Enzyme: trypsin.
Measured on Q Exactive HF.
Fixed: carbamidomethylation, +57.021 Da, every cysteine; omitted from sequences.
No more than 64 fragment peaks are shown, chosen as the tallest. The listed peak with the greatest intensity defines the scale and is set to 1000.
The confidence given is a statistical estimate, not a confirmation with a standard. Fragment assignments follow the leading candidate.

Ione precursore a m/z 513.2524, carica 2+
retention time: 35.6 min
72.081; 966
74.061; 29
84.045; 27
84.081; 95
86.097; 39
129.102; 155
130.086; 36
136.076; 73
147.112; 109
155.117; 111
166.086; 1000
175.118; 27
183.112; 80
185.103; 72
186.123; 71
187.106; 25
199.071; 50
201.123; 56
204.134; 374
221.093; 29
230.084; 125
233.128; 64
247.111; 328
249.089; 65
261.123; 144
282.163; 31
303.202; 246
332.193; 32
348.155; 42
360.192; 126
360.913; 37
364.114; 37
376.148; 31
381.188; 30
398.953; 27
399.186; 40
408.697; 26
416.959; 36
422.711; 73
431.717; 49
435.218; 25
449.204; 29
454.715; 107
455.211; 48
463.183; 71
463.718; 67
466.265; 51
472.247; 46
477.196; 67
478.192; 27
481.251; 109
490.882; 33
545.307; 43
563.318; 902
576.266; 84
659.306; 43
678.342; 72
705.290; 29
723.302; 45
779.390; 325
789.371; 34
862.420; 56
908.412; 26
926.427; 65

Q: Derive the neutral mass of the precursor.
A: 1024.490 Da, which is the difference m/z − 1.00728 multiplied by 2.

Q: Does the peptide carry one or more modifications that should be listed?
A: Yes (oxidation on M2).

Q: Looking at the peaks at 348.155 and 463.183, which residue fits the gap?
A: They sit 115.028 apart, and that matches aspartate (D) (residue mass 115.027).

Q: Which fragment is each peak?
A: 147.112 y(1), 204.134 y(2), 303.202 y(3), 466.265 y(4), 563.318 y(5), 282.163 y(5)²⁺, 678.342 y(6), 779.390 y(7), 926.427 y(8), 463.718 y(8)²⁺, 247.111 b(2), 348.155 b(3), 463.183 b(4), 723.302 b(6), 129.102 y(1)-H2O, 130.086 y(1)-NH3, 186.123 y(2)-H2O, 187.106 y(2)-NH3, 908.412 y(8)-H2O, 431.717 y(8)-CH4SO²⁺, 454.715 y(8)-H2O²⁺, 183.112 b(2)-CH4SO, 399.186 b(4)-CH4SO, 659.306 b(6)-CH4SO, 705.290 b(6)-H2O, 481.251 precursor-CH4SO²⁺, 221.093 int. M(+15.99)T-CO, 233.128 int. PY-CO, 249.089 int. M(+15.99)T, 261.123 int. PY, 360.192 int. PYV, 364.114 int. M(+15.99)TD, 376.148 int. DPY, 477.196 int. TDPY, 72.081 imm(V), 74.061 imm(T), 84.081 imm(K-NH3), 136.076 imm(Y)

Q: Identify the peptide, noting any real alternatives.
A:
* VM(+15.99)TDPYVGK - confident

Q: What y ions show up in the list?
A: y1, y2, y3, y4, y5, y6, y7 and y8.

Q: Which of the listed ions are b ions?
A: b2, b3, b4 and b6.